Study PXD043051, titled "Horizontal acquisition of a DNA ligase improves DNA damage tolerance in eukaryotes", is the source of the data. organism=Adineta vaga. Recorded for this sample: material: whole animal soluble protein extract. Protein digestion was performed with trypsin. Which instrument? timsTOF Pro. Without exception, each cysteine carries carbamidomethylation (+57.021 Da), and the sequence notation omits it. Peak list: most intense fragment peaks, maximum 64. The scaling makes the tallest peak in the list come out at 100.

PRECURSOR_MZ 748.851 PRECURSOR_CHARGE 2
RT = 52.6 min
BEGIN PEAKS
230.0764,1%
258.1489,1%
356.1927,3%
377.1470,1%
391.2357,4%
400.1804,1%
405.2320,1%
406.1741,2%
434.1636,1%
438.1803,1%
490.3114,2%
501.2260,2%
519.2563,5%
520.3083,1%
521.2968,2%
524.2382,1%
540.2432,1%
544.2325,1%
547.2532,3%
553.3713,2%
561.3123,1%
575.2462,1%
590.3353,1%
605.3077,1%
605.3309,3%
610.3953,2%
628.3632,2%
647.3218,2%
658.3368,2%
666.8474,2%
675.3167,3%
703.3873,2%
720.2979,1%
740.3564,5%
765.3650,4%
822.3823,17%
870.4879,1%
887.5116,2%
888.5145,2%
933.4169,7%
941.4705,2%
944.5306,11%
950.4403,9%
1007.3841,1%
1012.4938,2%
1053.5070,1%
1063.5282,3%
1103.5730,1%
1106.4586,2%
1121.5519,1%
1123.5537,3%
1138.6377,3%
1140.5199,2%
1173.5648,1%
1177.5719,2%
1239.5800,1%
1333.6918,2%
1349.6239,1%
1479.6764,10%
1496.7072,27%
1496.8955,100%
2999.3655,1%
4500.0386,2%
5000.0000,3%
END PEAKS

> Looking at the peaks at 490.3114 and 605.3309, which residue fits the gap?
The gap amounts to 115.0195; the matching residue is aspartate (D) at residue mass 115.0269.

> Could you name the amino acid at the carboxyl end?
K, that is, lysine.

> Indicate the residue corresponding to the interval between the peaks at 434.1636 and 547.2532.
Observed 113.0896, residue mass 113.0841, matched to leucine or isoleucine (L/I).

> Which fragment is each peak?
internal GDG 230.0764
internal GGLQ 356.1927
b4 377.1470
y3 391.2357
a5 406.1741
b5 434.1636
y4 490.3114
a6 519.2563
b6 547.2532
y5 605.3309
b7 675.3167
y6 765.3650
y7 822.3823
y8-NH3 933.4169
y8 950.4403
b10 1007.3841
y9 1063.5282
b11 1106.4586
y11 1177.5719
y13 1349.6239

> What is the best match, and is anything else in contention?
- FGDGGLQGCDVMLK - high

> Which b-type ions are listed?
b4, b5, b6, b7, b10 and b11.

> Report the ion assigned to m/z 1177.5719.
The ion y11 gives the peak at m/z 1177.5719; it corresponds to the last 11 residues (GGLQGCDVMLK), charge 1+.

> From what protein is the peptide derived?
Anaphase-promoting complex subunit 2 (EDS130_LOCUS318, A0A813MNF2, Adineta ricciae), residues 487 to 500; number of other genes with the same peptide: 9.